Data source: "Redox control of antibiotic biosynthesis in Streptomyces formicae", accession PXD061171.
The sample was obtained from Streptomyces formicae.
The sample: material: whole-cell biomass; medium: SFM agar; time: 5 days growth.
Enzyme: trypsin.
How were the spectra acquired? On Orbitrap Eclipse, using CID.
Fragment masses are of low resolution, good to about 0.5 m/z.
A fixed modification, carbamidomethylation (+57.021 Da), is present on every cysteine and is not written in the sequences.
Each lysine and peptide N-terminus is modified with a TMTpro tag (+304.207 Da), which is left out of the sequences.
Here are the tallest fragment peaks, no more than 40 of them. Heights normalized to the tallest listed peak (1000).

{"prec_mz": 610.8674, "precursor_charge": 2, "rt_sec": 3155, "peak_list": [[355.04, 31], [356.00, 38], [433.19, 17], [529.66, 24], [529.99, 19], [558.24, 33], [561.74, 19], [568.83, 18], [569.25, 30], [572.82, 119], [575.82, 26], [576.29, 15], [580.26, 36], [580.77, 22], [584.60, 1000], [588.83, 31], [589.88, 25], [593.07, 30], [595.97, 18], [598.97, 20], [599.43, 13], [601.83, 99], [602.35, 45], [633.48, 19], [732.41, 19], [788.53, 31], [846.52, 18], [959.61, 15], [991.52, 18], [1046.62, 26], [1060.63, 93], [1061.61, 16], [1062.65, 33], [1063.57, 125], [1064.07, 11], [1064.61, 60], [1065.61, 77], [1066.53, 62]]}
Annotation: y7 788.53, b7 1046.62, precursor-H2O++ 601.83
Sequence: QTVVNLSR (fairly confident)
Formula: C46[13C]7H94N14[15N]2O16; Error: -0.6 ppm; Explained intensity: 7%; Bond coverage: 2 of 7; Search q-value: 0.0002